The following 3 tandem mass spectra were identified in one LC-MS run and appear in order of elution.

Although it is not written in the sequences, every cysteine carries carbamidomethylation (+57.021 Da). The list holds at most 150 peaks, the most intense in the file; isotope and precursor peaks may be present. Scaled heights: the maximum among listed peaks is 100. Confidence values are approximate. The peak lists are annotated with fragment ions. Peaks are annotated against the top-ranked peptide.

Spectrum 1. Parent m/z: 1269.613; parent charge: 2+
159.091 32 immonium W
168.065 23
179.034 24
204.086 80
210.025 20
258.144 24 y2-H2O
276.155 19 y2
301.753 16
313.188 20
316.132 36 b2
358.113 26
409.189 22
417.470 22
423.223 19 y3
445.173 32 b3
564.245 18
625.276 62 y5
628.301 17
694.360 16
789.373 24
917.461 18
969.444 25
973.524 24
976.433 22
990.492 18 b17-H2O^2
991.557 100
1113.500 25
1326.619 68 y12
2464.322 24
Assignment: WEEFFQTLKDVSASEISDFEK at M+3 (probable)
Formula: C116H167N25O39
Explained intensity: 35%
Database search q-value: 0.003
Order taken from the database: W1-E2, F4-K9, D10-I16, S17-D18, E20-K21

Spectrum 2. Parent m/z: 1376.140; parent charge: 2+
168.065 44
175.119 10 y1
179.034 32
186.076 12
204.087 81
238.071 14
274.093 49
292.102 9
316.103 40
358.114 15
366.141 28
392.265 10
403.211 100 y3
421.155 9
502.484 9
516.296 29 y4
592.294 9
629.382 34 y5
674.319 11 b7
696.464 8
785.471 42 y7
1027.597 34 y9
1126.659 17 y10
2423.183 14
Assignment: DYGGPLACQNSDCWVLEGVIIPMR at M+1 (probable)
Formula: C119H184N32O37S3
Explained intensity: 42%
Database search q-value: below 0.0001
Order taken from the database: D1-A7, C8-W14, L16-E17, G18-V19, P22-M23

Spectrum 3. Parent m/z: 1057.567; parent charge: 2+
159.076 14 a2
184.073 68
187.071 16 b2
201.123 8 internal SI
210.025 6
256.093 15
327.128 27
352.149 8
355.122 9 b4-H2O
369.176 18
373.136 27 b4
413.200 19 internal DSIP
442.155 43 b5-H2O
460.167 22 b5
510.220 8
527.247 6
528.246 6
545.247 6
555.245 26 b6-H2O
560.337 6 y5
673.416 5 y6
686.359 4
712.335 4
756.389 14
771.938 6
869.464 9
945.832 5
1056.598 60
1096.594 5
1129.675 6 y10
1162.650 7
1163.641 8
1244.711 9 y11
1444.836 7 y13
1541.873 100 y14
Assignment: N[Deamidated]AADSIPSIDITELLNSVLK (probable)
Formula: C92H156N22O34
Explained intensity: 52%
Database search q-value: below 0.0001
From protein: Apolipoprotein B-100 (apoba, A0A1S3SQ44)
Order taken from the database: N1-A2, A3-D4, S8-I9, I11-L14, N16-K20

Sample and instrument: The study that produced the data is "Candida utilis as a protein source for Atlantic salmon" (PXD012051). Sample: Salmo salar. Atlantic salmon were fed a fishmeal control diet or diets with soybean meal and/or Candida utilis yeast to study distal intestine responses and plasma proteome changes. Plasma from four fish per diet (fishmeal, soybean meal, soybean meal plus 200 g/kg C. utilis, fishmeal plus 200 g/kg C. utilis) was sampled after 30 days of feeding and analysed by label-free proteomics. Conditions of this sample: material: blood plasma. Digested with trypsin. Spectrometer: Q Exactive.